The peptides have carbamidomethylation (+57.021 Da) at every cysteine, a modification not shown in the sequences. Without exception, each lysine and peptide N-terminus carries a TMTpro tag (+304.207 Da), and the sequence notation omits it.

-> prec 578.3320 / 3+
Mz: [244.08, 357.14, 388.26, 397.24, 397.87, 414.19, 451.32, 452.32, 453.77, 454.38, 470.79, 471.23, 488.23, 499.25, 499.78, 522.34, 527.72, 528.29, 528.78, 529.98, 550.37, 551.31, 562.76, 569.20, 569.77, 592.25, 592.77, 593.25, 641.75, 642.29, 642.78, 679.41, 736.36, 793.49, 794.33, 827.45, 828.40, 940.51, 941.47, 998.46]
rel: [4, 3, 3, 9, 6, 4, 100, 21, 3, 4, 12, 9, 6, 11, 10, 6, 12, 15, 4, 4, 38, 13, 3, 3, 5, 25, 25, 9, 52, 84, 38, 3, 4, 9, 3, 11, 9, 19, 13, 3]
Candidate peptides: {"YDMLIGGEVK": "confident, 99%"}
Modifications: only the fixed ones | Formula: C66[13C]14H131N13[15N]4O22S | Calculated monoisotopic mass: 1731.9726 Da | Bond coverage: 6 of 9 | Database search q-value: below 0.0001 | From protein: Peptidase S8/S53 domain-containing protein (KY5_3092, A0A291Q8I4) | Position in protein: 785-794 | Protein's organism: Streptomyces formicae
Annotation:
- y5-H2O(2+), 388.26
- y5(2+), 397.24
- b4(2+), 414.19
- y1, 451.32
- y1 M+1, 452.32
- y6(2+), 453.77
- b5(2+), 470.79
- b6(2+), 499.25
- b7(2+), 527.72
- y2, 550.37
- y2 M+1, 551.31
- b8(2+), 592.25
- b9(2+), 642.29
- y3, 679.41
- y4, 736.36
- y5, 793.49
- y5 M+1, 794.33
- b4, 827.45
- b5, 940.51
- b5 M+1, 941.47

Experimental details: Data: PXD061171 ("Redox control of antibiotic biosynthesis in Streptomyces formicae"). The origin of the sample is Streptomyces formicae. Recorded for this sample: material: whole-cell biomass; medium: SFM agar; time: 5 days growth. Enzyme: trypsin. Spectra were recorded on Orbitrap Eclipse using CID fragmentation. Fragments were measured at unit resolution, so match them within 0.5 m/z.